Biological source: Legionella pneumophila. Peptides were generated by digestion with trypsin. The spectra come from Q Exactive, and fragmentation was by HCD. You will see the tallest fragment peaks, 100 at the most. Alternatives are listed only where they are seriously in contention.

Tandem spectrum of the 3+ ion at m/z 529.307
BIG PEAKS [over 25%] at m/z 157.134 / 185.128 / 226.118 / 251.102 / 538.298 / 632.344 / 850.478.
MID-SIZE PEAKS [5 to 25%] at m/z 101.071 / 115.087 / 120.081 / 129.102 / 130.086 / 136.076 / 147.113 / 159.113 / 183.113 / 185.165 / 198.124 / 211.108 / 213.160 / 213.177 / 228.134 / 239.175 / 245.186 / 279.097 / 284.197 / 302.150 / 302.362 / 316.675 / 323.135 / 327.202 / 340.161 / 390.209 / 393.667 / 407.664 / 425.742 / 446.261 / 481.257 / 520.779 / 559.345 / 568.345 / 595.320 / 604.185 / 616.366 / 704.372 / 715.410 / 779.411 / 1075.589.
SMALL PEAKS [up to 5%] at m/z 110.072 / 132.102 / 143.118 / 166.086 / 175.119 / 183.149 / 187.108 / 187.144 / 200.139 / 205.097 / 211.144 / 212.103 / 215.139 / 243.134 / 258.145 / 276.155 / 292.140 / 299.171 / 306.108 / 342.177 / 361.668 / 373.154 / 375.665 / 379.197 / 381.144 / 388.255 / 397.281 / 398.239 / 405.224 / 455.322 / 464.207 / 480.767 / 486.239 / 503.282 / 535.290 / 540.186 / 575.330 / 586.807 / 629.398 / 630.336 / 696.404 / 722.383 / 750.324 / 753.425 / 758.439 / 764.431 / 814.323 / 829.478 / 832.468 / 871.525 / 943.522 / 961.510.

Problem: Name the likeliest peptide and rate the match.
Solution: ALVLNPQPGHIGLEK [0.99]

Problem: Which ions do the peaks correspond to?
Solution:
- y1, 147.113
- y2, 276.155
- y4, 446.261
- y5, 559.345
- y6, 696.404
- y7, 753.425
- y8, 850.478
- y8++, 425.742
- y10, 1075.589
- y10++, 538.298
- y11++, 595.320
- b2, 185.128
- b3, 284.197
- b4, 397.281
- y1-H2O, 129.102
- y1-NH3, 130.086
- y2-H2O, 258.145
- y8-H2O, 832.468
- y9-NH3, 961.510
- y9-H2O++, 480.767
- y9-NH3++, 481.257
- y11-NH3++, 586.807
- a2, 157.134
- LV-CO internal, 185.165
- PQ-CO internal, 198.124
- LN-CO internal, 200.139
- NP internal, 212.103
- LV internal, 213.160
- LE-CO internal, 215.139
- PQ internal, 226.118
- LN internal, 228.134
- LE internal, 243.134
- PGH internal, 292.140
- VLN internal, 327.202
- NPQ internal, 340.161
- PGHI internal, 405.224
- PGHIGL internal, 575.330
- PQPGHI internal, 630.336
- imm(Q), 101.071
- imm(H), 110.072

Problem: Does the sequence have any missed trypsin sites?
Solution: None present.